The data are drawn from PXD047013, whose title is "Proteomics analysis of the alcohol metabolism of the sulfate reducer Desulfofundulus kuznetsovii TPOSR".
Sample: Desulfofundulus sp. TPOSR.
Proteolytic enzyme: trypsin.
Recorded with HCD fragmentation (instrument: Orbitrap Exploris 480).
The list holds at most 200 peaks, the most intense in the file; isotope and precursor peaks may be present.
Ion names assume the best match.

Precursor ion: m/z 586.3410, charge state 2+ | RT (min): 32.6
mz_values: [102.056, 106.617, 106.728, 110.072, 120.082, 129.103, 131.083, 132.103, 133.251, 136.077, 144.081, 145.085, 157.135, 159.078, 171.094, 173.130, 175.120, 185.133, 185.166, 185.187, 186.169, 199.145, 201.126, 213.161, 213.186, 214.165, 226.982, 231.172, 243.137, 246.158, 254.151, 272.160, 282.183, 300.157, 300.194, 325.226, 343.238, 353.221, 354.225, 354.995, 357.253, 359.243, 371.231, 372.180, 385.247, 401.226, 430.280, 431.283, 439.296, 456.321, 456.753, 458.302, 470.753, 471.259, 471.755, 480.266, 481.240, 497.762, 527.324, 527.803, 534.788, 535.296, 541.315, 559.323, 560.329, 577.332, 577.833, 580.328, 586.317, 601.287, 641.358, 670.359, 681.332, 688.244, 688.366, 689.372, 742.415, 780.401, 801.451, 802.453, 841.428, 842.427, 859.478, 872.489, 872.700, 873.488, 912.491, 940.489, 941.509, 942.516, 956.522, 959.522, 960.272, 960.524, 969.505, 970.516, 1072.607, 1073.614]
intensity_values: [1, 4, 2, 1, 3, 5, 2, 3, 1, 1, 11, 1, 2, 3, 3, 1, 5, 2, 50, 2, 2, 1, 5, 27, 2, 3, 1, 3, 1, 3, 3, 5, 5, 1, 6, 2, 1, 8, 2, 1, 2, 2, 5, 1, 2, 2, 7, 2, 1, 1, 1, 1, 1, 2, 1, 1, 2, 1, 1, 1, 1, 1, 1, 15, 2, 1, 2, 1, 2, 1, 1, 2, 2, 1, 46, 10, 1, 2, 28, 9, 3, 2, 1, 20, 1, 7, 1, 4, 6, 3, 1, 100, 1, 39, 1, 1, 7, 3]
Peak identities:
175.120: y(1) +R
246.158: y(2) +A
359.243: y(3) +L
430.280: y(4) +A
559.323: y(5) +E
688.366: y(6) +E
801.451: y(7) +I
401.226: y(7)++
872.489: y(8) +A
959.522: y(9) +S
480.266: y(9)++
1072.607: y(10) +L
213.161: b(2) +VL
300.194: b(3) +S
371.231: b(4) +A
541.315: y(5)-H2O
670.359: y(6)-H2O
941.509: y(9)-H2O
471.259: y(9)-H2O++
471.755: y(9)-NH3++
527.803: y(10)-H2O++
282.183: b(3)-H2O
353.221: b(4)-H2O
185.166: a(2)
343.238: a(4)
577.332: parent-H2O++
577.833: parent-NH3++
131.083: internal SA-CO
159.078: internal SA
173.130: internal LS-CO
201.126: internal LS
243.137: internal IE
254.151: internal LSA-H2O
272.160: internal LSA
372.180: internal IEE
385.247: internal LSAI
102.056: imm E
186.169: a(2) isotope
214.165: b(2) isotope
354.225: b(4)-H2O isotope
431.283: y(4) isotope
560.329: y(5) isotope
689.372: y(6) isotope
802.453: y(7) isotope
873.488: y(8) isotope
942.516: y(9)-H2O isotope
960.524: y(9) isotope
1073.614: y(10) isotope
Best candidate: VLSAIEEALAR
Chance of being right: 0.99
Could also be: none
Precursor mass error: +5.6 ppm
Explained intensity: 83%
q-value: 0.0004
Measured neutral mass: 1170.667 Da
Residues the ladder does not order: none